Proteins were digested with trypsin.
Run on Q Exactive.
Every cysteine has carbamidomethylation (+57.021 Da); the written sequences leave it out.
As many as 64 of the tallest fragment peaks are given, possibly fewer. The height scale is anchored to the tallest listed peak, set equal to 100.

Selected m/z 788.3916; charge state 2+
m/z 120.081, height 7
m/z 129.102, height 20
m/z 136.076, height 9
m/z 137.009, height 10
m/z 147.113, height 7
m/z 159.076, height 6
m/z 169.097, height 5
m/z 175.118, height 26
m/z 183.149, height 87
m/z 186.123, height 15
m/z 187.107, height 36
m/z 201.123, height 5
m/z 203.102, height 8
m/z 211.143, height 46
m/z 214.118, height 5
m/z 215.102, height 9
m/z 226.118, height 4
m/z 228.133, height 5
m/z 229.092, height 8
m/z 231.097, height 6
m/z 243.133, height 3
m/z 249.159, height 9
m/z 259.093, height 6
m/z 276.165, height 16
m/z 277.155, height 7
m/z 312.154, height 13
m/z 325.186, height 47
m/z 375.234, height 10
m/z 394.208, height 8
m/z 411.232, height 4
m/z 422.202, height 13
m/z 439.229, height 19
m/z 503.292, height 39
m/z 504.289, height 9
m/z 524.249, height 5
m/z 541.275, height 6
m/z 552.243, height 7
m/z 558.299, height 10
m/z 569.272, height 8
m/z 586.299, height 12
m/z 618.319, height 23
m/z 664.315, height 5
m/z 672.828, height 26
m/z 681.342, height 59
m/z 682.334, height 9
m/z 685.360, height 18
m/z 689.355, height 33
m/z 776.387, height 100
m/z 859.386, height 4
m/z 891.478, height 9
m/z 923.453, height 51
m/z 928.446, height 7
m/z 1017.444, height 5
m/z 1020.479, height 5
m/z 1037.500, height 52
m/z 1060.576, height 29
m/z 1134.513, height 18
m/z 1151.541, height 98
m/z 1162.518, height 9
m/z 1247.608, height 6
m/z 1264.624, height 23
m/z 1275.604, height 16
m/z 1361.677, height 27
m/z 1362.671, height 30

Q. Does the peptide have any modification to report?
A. Yes. What should be reported: deamidation on N1.

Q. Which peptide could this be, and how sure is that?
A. N[Deamidated]VPLNNFSADQVTR (very likely, 95%)

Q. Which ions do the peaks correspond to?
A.
m/z 175.118: y1
m/z 276.165: y2
m/z 375.234: y3
m/z 503.292: y4
m/z 618.319: y5
m/z 689.355: y6
m/z 776.387: y7
m/z 923.453: y8
m/z 1037.500: y9
m/z 1151.541: y10
m/z 1264.624: y11
m/z 1361.677: y12
m/z 681.342: y12++
m/z 215.102: b2
m/z 312.154: b3
m/z 1020.479: y9-NH3
m/z 1134.513: y10-NH3
m/z 1247.608: y11-NH3
m/z 672.828: y12-NH3++
m/z 187.107: a2
m/z 159.076: internal-SA
m/z 183.149: internal-PL-CO
m/z 201.123: internal-VT
m/z 211.143: internal-PL
m/z 228.133: internal-LN
m/z 229.092: internal-NN
m/z 325.186: internal-PLN
m/z 439.229: internal-PLNN
m/z 586.299: internal-PLNNF
m/z 120.081: immonium F
m/z 1362.671: y12 isotope

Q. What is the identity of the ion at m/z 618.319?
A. The ion at m/z 618.319 is y5, corresponding to the last 5 residues (DQVTR), charge 1+.

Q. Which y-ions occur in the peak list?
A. y1, y2, y3, y4, y5, y6, y7, y8, y9, y10, y11 and y12.

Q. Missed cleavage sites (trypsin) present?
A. Missed cleavages: none.

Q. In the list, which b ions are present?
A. b2 and b3.